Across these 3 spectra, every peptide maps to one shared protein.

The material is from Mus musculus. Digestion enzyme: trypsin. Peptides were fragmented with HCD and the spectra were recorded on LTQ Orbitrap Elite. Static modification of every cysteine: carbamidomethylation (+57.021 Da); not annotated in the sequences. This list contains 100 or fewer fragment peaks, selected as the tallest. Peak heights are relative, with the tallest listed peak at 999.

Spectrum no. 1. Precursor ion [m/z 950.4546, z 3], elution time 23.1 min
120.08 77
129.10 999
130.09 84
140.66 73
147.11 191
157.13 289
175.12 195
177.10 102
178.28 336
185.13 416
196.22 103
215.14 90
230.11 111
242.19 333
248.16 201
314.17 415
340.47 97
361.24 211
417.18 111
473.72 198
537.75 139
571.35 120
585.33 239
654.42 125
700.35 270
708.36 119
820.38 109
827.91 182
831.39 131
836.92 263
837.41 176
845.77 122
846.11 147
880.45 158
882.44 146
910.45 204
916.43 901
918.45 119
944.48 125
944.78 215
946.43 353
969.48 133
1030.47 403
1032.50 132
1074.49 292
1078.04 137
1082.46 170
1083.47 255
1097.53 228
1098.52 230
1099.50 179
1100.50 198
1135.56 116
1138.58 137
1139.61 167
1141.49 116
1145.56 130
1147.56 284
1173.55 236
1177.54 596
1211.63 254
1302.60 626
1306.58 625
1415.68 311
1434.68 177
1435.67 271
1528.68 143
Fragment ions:
ion	m/z
y1	175.12
y7	916.43
y8	1030.47
y9	1177.54
y10	1306.58
y11	1434.68
b5	585.33
b6	700.35
b7	831.39
b8	946.43
b8++	473.72
b9	1074.49
b9++	537.75
b10	1173.55
b11	1302.60
b12	1415.68
b14++	836.92
b15++	910.45
b2-NH3++	120.08
b14-H2O++	827.91
a10	1145.56
parent-NH3+++	944.78
IT internal	215.14
LK internal	242.19
y11 13C	1435.67
Suggested sequence: VRITDDMDQVELKEFNPNEQSWR
Estimated probability: 0.99
Runners-up: -

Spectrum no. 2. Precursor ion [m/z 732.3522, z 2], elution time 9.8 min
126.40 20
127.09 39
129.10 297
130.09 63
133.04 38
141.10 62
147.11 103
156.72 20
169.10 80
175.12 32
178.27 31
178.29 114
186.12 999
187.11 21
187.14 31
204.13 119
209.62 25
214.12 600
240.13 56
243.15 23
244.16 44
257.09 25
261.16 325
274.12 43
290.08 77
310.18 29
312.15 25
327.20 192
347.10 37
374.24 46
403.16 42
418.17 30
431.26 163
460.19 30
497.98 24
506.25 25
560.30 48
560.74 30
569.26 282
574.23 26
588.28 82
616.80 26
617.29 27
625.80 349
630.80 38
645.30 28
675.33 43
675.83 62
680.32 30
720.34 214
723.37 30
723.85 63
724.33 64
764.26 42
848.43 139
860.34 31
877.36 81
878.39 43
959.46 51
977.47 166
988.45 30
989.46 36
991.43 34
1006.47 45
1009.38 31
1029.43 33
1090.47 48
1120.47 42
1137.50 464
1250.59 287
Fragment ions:
ion	m/z
y1	147.11
y2	204.13
y3	261.16
y4	374.24
y5	431.26
y6	560.30
y7	720.34
y8	848.43
y9	977.47
y10	1137.50
y10++	569.26
y11	1250.59
y11++	625.80
y12++	675.33
b2	214.12
b3	327.20
b9	1090.47
y1-H2O	129.10
y1-NH3	130.09
y2-NH3	187.11
y3-H2O	243.15
y9-H2O	959.46
y10-NH3	1120.47
y10-NH3++	560.74
y11-H2O++	616.80
y11-NH3++	617.29
b3-NH3	310.18
a2	186.12
parent-NH3++	723.85
IC internal	274.12
CE internal	290.08
CEG internal	347.10
ICE internal	403.16
CEK internal	418.17
CEGI internal	460.19
immonium C(cam)	133.04
Suggested sequence: NVICEKCEGIGGK
Estimated probability: 0.99
Runners-up: -

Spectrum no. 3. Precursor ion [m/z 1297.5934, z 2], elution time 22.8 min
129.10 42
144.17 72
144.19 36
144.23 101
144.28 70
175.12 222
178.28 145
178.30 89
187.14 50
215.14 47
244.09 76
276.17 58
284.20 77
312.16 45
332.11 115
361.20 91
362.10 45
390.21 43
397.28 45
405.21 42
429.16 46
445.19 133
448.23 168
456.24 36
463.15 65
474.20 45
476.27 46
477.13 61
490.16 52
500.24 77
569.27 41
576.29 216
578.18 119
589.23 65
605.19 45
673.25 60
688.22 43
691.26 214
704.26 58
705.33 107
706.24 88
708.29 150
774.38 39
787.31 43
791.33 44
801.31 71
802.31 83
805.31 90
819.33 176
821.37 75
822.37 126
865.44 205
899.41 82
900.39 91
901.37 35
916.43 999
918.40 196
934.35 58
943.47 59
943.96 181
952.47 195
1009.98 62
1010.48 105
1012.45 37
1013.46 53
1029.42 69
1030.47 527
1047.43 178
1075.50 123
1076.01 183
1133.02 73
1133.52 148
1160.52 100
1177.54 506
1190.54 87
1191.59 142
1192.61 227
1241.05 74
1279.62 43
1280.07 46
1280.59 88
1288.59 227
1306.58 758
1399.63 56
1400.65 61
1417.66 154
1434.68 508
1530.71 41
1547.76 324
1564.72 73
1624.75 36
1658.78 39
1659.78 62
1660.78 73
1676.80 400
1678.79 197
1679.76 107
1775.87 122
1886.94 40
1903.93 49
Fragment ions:
ion	m/z
y1	175.12
y2	361.20
y3	448.23
y4	576.29
y5	705.33
y7	916.43
y8	1030.47
y9	1177.54
y10	1306.58
y11	1434.68
y12	1547.76
y12++	774.38
y13	1676.80
y14	1775.87
y15	1903.93
y15++	952.47
y16++	1009.98
y17++	1075.50
y18++	1133.02
y19++	1190.54
y20++	1241.05
b2	215.14
b4	445.19
b6	691.26
b7	819.33
b8	918.40
b9	1047.43
b10	1160.52
b12	1417.66
b13	1564.72
y7-NH3	899.41
y8-H2O	1012.45
y13-H2O	1658.78
y13-NH3	1659.78
y15-H2O++	943.47
y15-NH3++	943.96
b3-H2O	312.16
b6-H2O	673.25
b7-H2O	801.31
b8-H2O	900.39
b8-NH3	901.37
b9-H2O	1029.42
b12-H2O	1399.63
a2	187.14
a7	791.33
DQ internal	244.09
TDD internal	332.11
DDM internal	362.10
KEF internal	405.21
TDDM internal	463.15
MDQV internal	474.20
DDMD internal	477.13
DMDQ internal	490.16
y16++ 13C	1010.48
y17++ 13C	1076.01
y18++ 13C	1133.52
y13-NH3 13C	1660.78
Suggested sequence: ITDDMDQVELKEFNPNEQSWR
Estimated probability: 0.99
Runners-up: -

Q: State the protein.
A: DnaJ homolog subfamily A member 4 (Dnaja4, Q9JMC3).

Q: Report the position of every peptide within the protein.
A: NVICEKCEGIGGK (132-144), VRITDDMDQVELKEFNPNEQSWR (353-375), ITDDMDQVELKEFNPNEQSWR (355-375).

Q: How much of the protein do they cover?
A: Covered residues: 36/397 (9%).